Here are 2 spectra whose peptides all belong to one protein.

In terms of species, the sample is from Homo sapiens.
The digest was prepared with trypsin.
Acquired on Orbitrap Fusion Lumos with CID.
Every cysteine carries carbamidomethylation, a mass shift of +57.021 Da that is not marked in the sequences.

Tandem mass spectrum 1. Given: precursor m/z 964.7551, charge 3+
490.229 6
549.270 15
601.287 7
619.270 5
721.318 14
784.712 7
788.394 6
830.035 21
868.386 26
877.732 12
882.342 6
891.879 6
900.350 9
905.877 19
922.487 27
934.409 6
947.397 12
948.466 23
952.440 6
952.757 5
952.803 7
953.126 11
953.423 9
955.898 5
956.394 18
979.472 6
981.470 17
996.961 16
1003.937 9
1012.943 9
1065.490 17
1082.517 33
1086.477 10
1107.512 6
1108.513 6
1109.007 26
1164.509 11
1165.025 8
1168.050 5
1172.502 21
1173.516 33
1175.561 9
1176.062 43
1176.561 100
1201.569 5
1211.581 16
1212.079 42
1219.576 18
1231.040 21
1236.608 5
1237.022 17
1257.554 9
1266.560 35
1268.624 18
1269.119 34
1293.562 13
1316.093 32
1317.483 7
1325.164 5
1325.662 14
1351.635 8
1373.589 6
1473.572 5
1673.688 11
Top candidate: TCVADESHAGCEK(fo)SLHTLFGDELCK (0.85)
Fragment annotation:
y4+: 549.270
y10-H2O++: 601.287
y6+: 721.318
y13++: 788.394
y7+: 868.386
y23+++: 877.732
b8-H2O+: 882.342
b8+: 900.350
b16++: 905.877
b17-H2O++: 947.397
y16-H2O++: 952.440
b17++: 956.394
y8+: 981.470
y17++: 996.961
b18-H2O++: 1003.937
b18++: 1012.943
y18++: 1065.490
y9+: 1082.517
b19++: 1086.477
y19++: 1109.007
b21++: 1172.502
y10-H2O+: 1201.569
y10+: 1219.576
y21++: 1231.040
b22++: 1237.022
y22-H2O++: 1257.554
y22++: 1266.560
b23++: 1293.562
y23++: 1316.093
b12+: 1317.483
b24++: 1373.589
b13+: 1473.572
b15+: 1673.688

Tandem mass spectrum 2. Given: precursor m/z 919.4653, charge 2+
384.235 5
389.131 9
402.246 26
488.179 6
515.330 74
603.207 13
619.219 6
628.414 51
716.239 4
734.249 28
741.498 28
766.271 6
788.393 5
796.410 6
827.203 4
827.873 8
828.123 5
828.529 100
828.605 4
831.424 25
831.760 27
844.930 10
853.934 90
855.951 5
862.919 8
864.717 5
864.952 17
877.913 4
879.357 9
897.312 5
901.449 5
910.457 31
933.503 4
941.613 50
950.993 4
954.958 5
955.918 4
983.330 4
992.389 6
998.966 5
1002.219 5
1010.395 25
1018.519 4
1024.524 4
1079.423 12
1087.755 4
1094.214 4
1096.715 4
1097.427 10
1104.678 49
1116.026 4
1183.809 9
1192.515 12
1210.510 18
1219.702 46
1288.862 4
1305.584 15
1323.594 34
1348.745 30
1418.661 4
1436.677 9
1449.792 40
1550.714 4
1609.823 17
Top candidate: MPCTEDYLSLILNRL (0.99)
Fragment annotation:
y3-H2O+: 384.235
b3+: 389.131
y3+: 402.246
internal PCTE: 488.179
y4+: 515.330
internal PCTED: 603.207
b5+: 619.219
y5+: 628.414
b6-H2O+: 716.239
b6+: 734.249
y6+: 741.498
internal PCTEDY: 766.271
y13-H2O++: 796.410
y7+: 828.529
y14-H2O++: 844.930
y14++: 853.934
b7+: 897.312
precursor-H2O++: 910.457
y8+: 941.613
b8-H2O+: 992.389
b8+: 1010.395
b9-H2O+: 1079.423
b9+: 1097.427
y9+: 1104.678
b10+: 1210.510
y10+: 1219.702
b11-H2O+: 1305.584
b11+: 1323.594
y11+: 1348.745
b12-H2O+: 1418.661
b12+: 1436.677
y12+: 1449.792
b13+: 1550.714
y13+: 1609.823

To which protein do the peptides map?
Albumin (ALB, P02769, Bos taurus).

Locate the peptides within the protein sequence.
TCVADESHAGCEKSLHTLFGDELCK (76-100), MPCTEDYLSLILNRL (469-483).

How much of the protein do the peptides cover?
40 of 607 residues, which is 7%.